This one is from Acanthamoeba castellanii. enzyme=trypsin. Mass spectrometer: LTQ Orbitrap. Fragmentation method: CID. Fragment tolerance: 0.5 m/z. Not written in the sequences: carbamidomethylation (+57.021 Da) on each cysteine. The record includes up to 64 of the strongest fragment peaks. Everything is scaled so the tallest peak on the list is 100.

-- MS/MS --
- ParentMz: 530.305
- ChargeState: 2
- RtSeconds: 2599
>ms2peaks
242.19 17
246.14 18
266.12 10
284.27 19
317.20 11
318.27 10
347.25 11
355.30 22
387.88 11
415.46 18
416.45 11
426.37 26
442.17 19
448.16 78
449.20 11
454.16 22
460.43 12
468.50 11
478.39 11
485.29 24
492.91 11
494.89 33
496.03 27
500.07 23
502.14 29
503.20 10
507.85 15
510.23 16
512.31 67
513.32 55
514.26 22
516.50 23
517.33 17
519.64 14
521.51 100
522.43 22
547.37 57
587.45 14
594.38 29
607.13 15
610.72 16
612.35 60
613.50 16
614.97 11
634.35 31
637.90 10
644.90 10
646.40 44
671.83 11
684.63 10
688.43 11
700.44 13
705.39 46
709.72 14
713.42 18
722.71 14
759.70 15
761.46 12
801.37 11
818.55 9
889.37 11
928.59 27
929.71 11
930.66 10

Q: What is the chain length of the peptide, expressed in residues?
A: 11 residues.

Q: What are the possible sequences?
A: VAAIASVTTNI
Estimated probability: 99%

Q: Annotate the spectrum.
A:
mz,ion
242.19,b3
246.14,y2
347.25,y3
355.30,b4
426.37,b5
448.16,y4
449.20,y4 isotope
521.51,prec-H2O++
547.37,y5
594.38,b7-H2O
612.35,b7
613.50,b7 isotope
634.35,y6
705.39,y7
713.42,b8
818.55,y8
889.37,y9
928.59,b10
929.71,b10 isotope

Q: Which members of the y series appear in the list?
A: y2, y3, y4, y5, y6, y7, y8 and y9.

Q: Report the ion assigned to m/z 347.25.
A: The signal at m/z 347.25 is annotated y3: the last 3 residues (TNI), charge 1+.

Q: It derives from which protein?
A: Amidohydrolase domain containing protein (ACA1_165810, L8HGR3), residues 822 to 832.

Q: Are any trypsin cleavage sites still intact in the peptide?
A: The peptide contains none.